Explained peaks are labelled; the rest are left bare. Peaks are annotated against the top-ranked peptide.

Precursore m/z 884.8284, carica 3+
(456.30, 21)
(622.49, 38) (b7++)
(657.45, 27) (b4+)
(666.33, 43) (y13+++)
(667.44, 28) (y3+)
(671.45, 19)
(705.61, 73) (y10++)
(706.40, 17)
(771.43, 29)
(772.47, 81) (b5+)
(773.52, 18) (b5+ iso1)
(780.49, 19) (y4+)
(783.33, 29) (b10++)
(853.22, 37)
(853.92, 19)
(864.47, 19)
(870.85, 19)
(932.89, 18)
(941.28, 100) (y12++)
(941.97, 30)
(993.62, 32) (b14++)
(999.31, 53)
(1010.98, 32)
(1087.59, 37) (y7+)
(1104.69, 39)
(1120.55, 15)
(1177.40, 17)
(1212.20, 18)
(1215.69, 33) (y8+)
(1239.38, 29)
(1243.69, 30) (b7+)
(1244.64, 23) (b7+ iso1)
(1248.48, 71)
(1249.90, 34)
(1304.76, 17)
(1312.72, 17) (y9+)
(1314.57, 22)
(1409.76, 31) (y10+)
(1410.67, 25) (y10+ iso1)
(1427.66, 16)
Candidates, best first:
- (tmt)-AGWLDK(tmt)NPPQGSYIYQK(tmt) (99%)
Modified residues: a TMT 6/10/11-plex tag on the N-terminus, a TMT 6/10/11-plex tag on K6 and a TMT 6/10/11-plex tag on K17 | Molecular formula: C115[13C]12H193N26[15N]3O32 | Share of listed intensity explained: 54% | Source protein: Arf-GAP with Rho-GAP domain, ANK repeat and PH domain-containing protein 1 (ARAP1, Q96P48) | Taxon: Homo sapiens | Residues whose order the peaks leave open: A1-L4, K6-N7, G11-Y13, Y15-K17

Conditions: Organism(s): Homo sapiens. Recorded for this sample: fraction: 5. Proteins were digested with trypsin. MS instrument: Orbitrap Fusion Lumos | fragmentation: CID. MS2 resolution: low (0.5 m/z tolerance).